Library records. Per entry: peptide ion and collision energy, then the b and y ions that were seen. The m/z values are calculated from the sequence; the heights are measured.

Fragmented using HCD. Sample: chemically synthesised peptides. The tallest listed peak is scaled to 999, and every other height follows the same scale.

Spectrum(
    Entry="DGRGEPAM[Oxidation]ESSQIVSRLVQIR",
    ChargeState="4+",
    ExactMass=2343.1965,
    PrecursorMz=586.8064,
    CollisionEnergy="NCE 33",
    mass=[175.119, 258.114, 288.203, 306.640, 329.157, 342.159, 386.178, 392.761, 415.677, 416.262, 436.277, 480.198, 485.811, 515.221, 523.714, 542.353, 554.638, 578.317, 606.383, 610.668, 612.274, 628.414, 649.899, 683.311, 693.415, 757.936, 830.346, 831.454, 866.972, 959.389],
    h=[130, 20, 30, 260, 20, 210, 10, 10, 260, 20, 60, 60, 230, 509, 30, 200, 40, 20, 200, 60, 20, 20, 639, 719, 879, 999, 80, 240, 30, 20],
    ion=["y1+", "b5++", "y2+", "b6++", "b3+", "b7++", "b4+", "y6++", "b8++", "y3+", "y7++", "b9++", "y8++", "b5+", "b10++", "y9++", "y14+++", "y15+++", "y10++", "y16+++", "b6+", "y5+", "y11++", "b7+", "y12++", "y13++", "b8+", "y14++", "y15++", "b9+"]
)

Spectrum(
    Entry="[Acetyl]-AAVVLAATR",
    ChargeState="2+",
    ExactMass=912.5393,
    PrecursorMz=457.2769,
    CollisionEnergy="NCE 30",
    mass=[175.119, 185.092, 276.167, 284.160, 315.700, 347.204, 365.235, 383.229, 418.241, 496.313, 531.325, 567.350, 630.393, 729.462, 800.499],
    h=[40, 270, 50, 659, 20, 150, 10, 310, 460, 80, 799, 20, 999, 90, 30],
    ion=["y1+", "b2+", "y2+", "b3+", "y6++", "y3+", "y7++", "b4+", "y4+", "b5+", "y5+", "b6+", "y6+", "y7+", "y8+"]
)

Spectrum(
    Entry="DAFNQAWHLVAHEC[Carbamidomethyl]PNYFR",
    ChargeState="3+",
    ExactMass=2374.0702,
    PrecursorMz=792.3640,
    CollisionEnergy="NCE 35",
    mass=[175.119, 187.071, 322.187, 334.140, 348.677, 428.692, 448.183, 485.251, 485.712, 561.743, 576.241, 597.261, 599.294, 646.796, 695.836, 696.346, 703.338, 760.357, 771.867, 833.358, 840.373, 856.377, 864.907, 900.425, 945.921, 964.455, 970.417, 985.420, 1021.476, 1027.452, 1083.501, 1095.010, 1122.479, 1182.569, 1193.516, 1253.606, 1292.584, 1405.668],
    h=[519, 719, 150, 490, 80, 60, 250, 110, 20, 519, 160, 260, 80, 170, 30, 999, 310, 50, 709, 40, 50, 839, 400, 330, 20, 120, 100, 599, 310, 70, 50, 80, 440, 50, 569, 60, 290, 50],
    ion=["y1+", "b2+", "y2+", "b3+", "y5++", "y6++", "b4+", "y3+", "b8++", "y8++", "b5+", "y9++", "y4+", "y10++", "b12++", "y5+", "y11++", "b13++", "y12++", "b7+", "b14++", "y6+", "y13++", "y14++", "b16++", "y15++", "b8+", "y7+", "y16++", "b17++", "b9+", "y17++", "y8+", "b10+", "y9+", "b11+", "y10+", "y11+"]
)

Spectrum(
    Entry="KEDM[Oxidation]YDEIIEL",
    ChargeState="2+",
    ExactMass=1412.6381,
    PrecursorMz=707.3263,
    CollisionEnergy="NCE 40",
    mass=[132.102, 258.145, 261.145, 373.172, 399.652, 520.207, 683.271, 798.297, 927.340, 1040.424, 1153.508],
    h=[780, 94, 156, 219, 62, 156, 219, 437, 999, 562, 31],
    ion=["y1+", "b2+", "y2+", "b3+", "b6++", "b4+", "b5+", "b6+", "b7+", "b8+", "b9+"]
)

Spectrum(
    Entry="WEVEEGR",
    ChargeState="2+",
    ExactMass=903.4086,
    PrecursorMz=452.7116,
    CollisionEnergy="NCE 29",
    mass=[175.119, 232.140, 316.129, 361.183, 415.198, 490.226, 589.294, 718.337],
    h=[40, 200, 200, 170, 10, 340, 999, 629],
    ion=["y1+", "y2+", "b2+", "y3+", "b3+", "y4+", "y5+", "y6+"]
)

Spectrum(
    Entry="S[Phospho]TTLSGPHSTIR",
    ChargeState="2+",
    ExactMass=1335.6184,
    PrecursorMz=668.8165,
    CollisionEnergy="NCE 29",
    mass=[175.119, 269.053, 288.203, 355.701, 370.101, 384.212, 389.251, 427.728, 476.283, 484.270, 534.793, 570.217, 585.317, 613.342, 710.394, 767.416, 854.448, 861.350, 967.532, 1068.580],
    h=[110, 60, 20, 30, 120, 50, 70, 210, 160, 240, 270, 10, 130, 50, 310, 609, 999, 20, 240, 50],
    ion=["y1+", "b2+", "y2+", "y6++", "b3+", "y7++", "y3+", "y8++", "y4+", "y9++", "y10++", "b5+", "y11++", "y5+", "y6+", "y7+", "y8+", "b8+", "y9+", "y10+"]
)

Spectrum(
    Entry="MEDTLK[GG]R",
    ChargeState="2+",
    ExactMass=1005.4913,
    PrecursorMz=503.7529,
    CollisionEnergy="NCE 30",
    mass=[175.119, 261.090, 376.117, 417.257, 438.233, 477.165, 530.341, 631.389, 746.416, 875.458],
    h=[160, 220, 80, 130, 20, 20, 130, 280, 999, 509],
    ion=["y1+", "b2+", "b3+", "y2+", "y6++", "b4+", "y3+", "y4+", "y5+", "y6+"]
)

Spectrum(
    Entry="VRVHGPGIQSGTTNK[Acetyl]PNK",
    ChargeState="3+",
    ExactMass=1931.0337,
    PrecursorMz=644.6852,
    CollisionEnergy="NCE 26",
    mass=[352.204, 358.208, 408.746, 472.775, 492.304, 516.291, 544.802, 549.326, 558.786, 595.325, 642.357, 645.849, 692.365, 702.871, 703.400, 720.876, 743.405, 787.924, 789.405, 816.484, 844.452, 893.471, 901.474, 988.506, 1116.564],
    h=[130, 230, 310, 999, 270, 310, 120, 70, 60, 120, 50, 50, 120, 40, 60, 290, 200, 340, 40, 230, 130, 110, 360, 569, 210],
    ion=["b7++", "y3+", "b8++", "b9++", "b4+", "b10++", "b11++", "b5+", "y10++", "b12++", "y5+", "b13++", "y13++", "b14++", "b7+", "y14++", "y6+", "b15++", "y15++", "b8+", "y7+", "b17++", "y8+", "y9+", "y10+"]
)

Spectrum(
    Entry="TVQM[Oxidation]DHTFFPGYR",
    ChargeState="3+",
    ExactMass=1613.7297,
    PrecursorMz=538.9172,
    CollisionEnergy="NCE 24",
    mass=[175.119, 201.123, 246.632, 320.166, 329.182, 395.204, 415.179, 488.713, 492.257, 512.754, 570.267, 639.325, 643.785, 707.814, 757.348, 786.393, 887.441, 976.419, 1123.488, 1139.527],
    h=[20, 350, 70, 20, 20, 20, 20, 20, 210, 10, 20, 70, 130, 999, 150, 50, 20, 20, 10, 10],
    ion=["y1+", "b2+", "y4++", "y5++", "b3+", "y3+", "b7++", "b8++", "y4+", "y8++", "y9++", "y5+", "y10++", "y11++", "y12++", "y6+", "y7+", "b8+", "b9+", "y9+"]
)

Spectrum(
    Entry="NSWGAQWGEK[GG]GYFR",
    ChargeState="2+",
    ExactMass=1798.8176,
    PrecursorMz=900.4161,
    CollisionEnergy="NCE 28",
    mass=[175.119, 202.082, 322.187, 388.162, 445.183, 485.251, 516.220, 542.272, 644.279, 706.839, 784.410, 799.879, 830.358, 843.395, 887.379, 913.453, 970.474, 1156.553, 1284.612, 1355.649, 1412.671, 1598.750],
    h=[150, 130, 140, 210, 140, 50, 90, 350, 90, 150, 260, 569, 90, 270, 40, 120, 999, 879, 509, 250, 659, 70],
    ion=["y1+", "b2+", "y2+", "b3+", "b4+", "y3+", "b5+", "y4+", "b6+", "y11++", "y5+", "y12++", "b7+", "y13++", "b8+", "y6+", "y7+", "y8+", "y9+", "y10+", "y11+", "y12+"]
)

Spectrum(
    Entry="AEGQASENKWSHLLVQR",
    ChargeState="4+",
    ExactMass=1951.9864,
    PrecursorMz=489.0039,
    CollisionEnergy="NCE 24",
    mass=[201.087, 383.240, 402.246, 499.604, 515.330, 519.796, 523.283, 565.969, 584.976, 627.990, 628.414, 640.865, 705.386, 748.902, 784.421],
    h=[170, 10, 20, 30, 40, 10, 80, 20, 999, 180, 10, 20, 20, 50, 90],
    ion=["b2+", "y6++", "y3+", "y12+++", "y4+", "y8++", "y13+++", "y14+++", "y15+++", "y16+++", "y5+", "y10++", "y11++", "y12++", "y13++"]
)

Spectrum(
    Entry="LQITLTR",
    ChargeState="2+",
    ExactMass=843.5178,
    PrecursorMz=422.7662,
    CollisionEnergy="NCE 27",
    mass=[175.119, 242.150, 245.653, 276.167, 355.234, 366.224, 389.251, 490.298, 603.382, 731.441],
    h=[30, 410, 10, 40, 20, 20, 50, 350, 999, 100],
    ion=["y1+", "b2+", "y4++", "y2+", "b3+", "y6++", "y3+", "y4+", "y5+", "y6+"]
)

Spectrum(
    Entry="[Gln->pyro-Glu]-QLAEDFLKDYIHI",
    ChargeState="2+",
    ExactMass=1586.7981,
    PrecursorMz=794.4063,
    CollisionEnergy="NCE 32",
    mass=[269.161, 296.160, 382.245, 425.203, 524.795, 540.230, 545.308, 582.308, 646.830, 660.335, 682.348, 687.298, 728.859, 738.890, 788.430, 901.514, 1043.504, 1048.583, 1163.609, 1206.568, 1292.652, 1319.652],
    h=[999, 140, 60, 50, 30, 470, 60, 60, 40, 130, 40, 200, 120, 40, 200, 90, 210, 30, 60, 150, 50, 140],
    ion=["y2+", "b3+", "y3+", "b4+", "y8++", "b5+", "y4+", "y9++", "y10++", "y5+", "y11++", "b6+", "b12++", "y12++", "y6+", "y7+", "b9+", "y8+", "y9+", "b10+", "y10+", "b11+"]
)